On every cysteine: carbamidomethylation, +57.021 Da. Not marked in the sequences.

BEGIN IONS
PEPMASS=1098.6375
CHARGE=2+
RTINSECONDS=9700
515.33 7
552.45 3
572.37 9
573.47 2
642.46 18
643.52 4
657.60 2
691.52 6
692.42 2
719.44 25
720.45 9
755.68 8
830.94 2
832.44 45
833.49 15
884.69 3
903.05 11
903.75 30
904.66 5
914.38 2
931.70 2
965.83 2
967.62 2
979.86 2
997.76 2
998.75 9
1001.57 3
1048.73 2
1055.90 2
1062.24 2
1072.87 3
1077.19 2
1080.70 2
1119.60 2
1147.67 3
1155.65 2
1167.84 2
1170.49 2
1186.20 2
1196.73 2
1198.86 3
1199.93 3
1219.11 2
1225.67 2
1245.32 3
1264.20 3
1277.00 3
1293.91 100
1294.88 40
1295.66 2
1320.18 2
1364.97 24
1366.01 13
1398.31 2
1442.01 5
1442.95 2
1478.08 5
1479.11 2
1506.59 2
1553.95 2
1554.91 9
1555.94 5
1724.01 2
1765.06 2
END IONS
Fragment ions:
  642.46 y6
  755.68 y7
  884.69 y8
  998.75 y9
  1293.91 y12
  1364.97 y13
  1478.08 y14
  979.86 y18^2
  515.33 b4
  572.37 b5
  719.44 b6
  832.44 b7
  903.75 b8
  1198.86 b11
  1442.01 b13
  1554.91 b14
  1765.06 b16
  1277.00 y12-NH3
  691.52 a6
  573.47 b5 13C
  643.52 y6 13C
  720.45 b6 13C
  833.49 b7 13C
  904.66 b8 13C
  1199.93 b11 13C
  1294.88 y12 13C
  1366.01 y13 13C
  1442.95 b13 13C
  1479.11 y14 13C
  1555.94 b14 13C
Rank 1: [+26.0157]-LVIYGFLAPVVNELPIEGVK, probability 0.90
Modifications: an acetaldehyde adduct on the N-terminus
Bonds covered: 11 of 19
Species: Bacillus subtilis
Observed mass: 2195.260 Da
Residues whose order the peaks leave open: L1-V2, I3-Y4, P9-V11, P15-I16, E17-K20

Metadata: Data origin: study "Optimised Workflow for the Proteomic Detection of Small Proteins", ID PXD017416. The sample is from Bacillus subtilis subsp. subtilis str. 168. Sample conditions: strain: 168 trp+; material: cells; extract: trypsin digest; method: LTQ Orbitrap Elite, CID. Protease for the digest: trypsin. Fragmented by CID. Fragment m/z values are accurate only to about 0.5.